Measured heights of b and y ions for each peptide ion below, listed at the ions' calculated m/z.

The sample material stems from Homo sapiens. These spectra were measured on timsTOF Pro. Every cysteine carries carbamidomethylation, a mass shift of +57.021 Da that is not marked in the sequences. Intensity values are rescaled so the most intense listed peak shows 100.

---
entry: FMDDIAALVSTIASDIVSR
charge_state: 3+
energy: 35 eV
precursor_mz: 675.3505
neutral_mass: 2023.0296
mz: [394.143, 474.303, 676.362, 693.291, 747.400, 764.328, 860.484, 1147.632]
intensity: [88, 90, 14, 56, 100, 78, 41, 40]
ion: ["b_3", "y_4", "y_6", "b_6", "y_7", "b_7", "y_8", "y_11"]

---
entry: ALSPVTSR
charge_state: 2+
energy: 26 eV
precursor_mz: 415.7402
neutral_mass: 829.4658
mz: [272.160, 363.199, 462.267, 559.320, 646.352]
intensity: [100, 40, 50, 68, 66]
ion: ["b_3", "y_3", "y_4", "y_5", "y_6"]

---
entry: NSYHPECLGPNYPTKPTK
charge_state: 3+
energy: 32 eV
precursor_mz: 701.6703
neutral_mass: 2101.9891
mz: [345.213, 365.146, 417.740, 671.409, 834.472, 869.933, 948.515, 1045.568, 1058.436, 1102.589]
intensity: [74, 39, 100, 69, 58, 86, 38, 37, 8, 7]
ion: ["y_3", "b_3", "y_7++", "y_6", "y_7", "y_15++", "y_8", "y_9", "b_9", "y_10"]

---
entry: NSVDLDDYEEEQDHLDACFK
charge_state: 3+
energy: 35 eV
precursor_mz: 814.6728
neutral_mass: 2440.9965
mz: [301.151, 416.178, 445.713, 454.212, 525.249, 529.262, 631.777, 640.276, 644.289, 696.298, 753.360, 759.316, 760.820, 842.351, 890.419, 899.865, 957.378, 1005.446, 1013.920, 1051.422, 1071.434, 1120.968, 1133.504, 1164.484]
intensity: [57, 78, 38, 86, 93, 43, 85, 10, 59, 81, 95, 48, 46, 86, 30, 100, 28, 69, 52, 18, 78, 64, 10, 45]
ion: ["b_3", "b_4", "y_7++", "y_3", "y_4", "b_5", "y_10++", "y_5", "b_6", "y_11++", "y_6", "b_7", "y_12++", "y_13++", "y_7", "y_14++", "y_15++", "y_8", "y_16++", "b_9", "y_17++", "y_18++", "y_9", "y_19++"]